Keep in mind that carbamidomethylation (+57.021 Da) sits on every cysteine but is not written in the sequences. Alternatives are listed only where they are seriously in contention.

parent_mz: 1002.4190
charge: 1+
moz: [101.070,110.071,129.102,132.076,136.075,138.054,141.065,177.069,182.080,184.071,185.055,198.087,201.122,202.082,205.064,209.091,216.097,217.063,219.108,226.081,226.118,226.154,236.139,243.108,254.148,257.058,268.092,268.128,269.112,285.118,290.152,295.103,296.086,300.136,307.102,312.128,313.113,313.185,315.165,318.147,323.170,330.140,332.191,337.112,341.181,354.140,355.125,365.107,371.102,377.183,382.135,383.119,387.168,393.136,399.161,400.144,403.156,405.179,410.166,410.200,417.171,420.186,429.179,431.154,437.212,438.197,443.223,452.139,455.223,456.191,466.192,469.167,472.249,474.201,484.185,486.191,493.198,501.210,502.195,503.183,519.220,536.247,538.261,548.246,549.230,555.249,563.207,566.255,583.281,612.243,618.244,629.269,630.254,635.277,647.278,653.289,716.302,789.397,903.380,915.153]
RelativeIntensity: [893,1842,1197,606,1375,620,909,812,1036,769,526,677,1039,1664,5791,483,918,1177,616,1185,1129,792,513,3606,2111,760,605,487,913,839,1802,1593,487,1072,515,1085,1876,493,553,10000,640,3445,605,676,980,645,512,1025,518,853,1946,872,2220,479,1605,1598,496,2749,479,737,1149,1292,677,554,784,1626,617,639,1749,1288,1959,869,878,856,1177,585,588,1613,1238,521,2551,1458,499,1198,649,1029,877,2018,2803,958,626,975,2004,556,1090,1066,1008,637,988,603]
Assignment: M[Oxidation]GLSNQSSY
Posterior probability: 0.99
Alternatives: n/a
Mods: oxidation on M1; Chemical formula: C40H63N11O17S; Calculated monoisotopic mass: 1001.4124 Da; Share of listed intensity explained: 46%; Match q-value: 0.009; Precursor neutral mass: 1001.412 Da; Residues the ladder does not order: M1-G2
What each peak is:
- y_1, 182.080
- y_2, 269.112
- b_2, 205.064
- b_3, 318.147
- b_4, 405.179
- b_5, 519.220
- b_6, 647.278
- y_4-H2O, 466.192
- b_2-CH4SO, 141.065
- b_3-CH4SO, 254.148
- b_4-CH4SO, 341.181
- b_4-H2O, 387.168
- b_5-CH4SO, 455.223
- b_5-H2O, 501.210
- b_5-NH3, 502.195
- b_6-CH4SO, 583.281
- b_6-H2O, 629.269
- b_6-NH3, 630.254
- b_7-H2O, 716.302
- a_2, 177.069
- a_3, 290.152
- a_4, 377.183
- internal-SNQ-H2O, 312.128
- internal-LSN, 315.165
- internal-SNQ, 330.140
- internal-SNQS, 417.171
- internal-LSNQ, 443.223
- imm. Q, 101.070
- imm. Y, 136.075

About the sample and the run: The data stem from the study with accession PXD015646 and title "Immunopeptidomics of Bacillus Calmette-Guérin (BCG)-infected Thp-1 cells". Experimental condition: organism: Homo sapiens infected with Mycobacterium bovis BCG; strain: THP-1; material: macrophage-like cells (PMA-differentiated); treatment: infection with BCG-GFP; extract: HLA class I-bound peptides (W6/32 immunoprecipitation); fraction: pooled even HPLC fractions. Note that the peptides were measured with no protease digestion. Recorded on Orbitrap Fusion Lumos.